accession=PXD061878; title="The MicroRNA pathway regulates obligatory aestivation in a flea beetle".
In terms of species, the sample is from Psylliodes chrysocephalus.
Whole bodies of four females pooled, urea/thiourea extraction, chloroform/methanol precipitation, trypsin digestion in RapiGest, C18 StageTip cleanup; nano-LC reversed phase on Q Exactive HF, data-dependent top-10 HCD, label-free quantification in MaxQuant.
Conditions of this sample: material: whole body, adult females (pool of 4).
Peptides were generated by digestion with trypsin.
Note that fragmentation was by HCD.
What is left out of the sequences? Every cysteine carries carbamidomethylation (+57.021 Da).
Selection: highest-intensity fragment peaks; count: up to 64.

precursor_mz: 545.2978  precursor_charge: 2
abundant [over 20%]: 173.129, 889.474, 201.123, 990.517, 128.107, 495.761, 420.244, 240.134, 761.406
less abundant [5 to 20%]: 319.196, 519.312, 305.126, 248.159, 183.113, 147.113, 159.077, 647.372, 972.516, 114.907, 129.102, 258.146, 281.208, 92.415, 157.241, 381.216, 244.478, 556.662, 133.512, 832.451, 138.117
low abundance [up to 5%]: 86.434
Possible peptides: {"VTGANQVTATK": 0.99}
Modifications: none
Mass error: -1.4 ppm
Matched intensity: 85%
Backbone bonds with an ion: 10 of 10
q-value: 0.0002
Species: Psylliodes chrysocephalus
Fragment matches: 147.11: y(1), 248.16: y(2), 319.20: y(3), 420.24: y(4), 519.31: y(5), 647.37: y(6), 761.41: y(7), 381.22: y(7)(2+), 832.45: y(8), 889.47: y(9), 990.52: y(10), 495.76: y(10)(2+), 201.12: b(2), 258.15: b(3), 129.10: y(1)-H2O, 972.52: y(10)-H2O, 183.11: b(2)-H2O, 240.13: b(3)-H2O, 173.13: a(2), 159.08: TG internal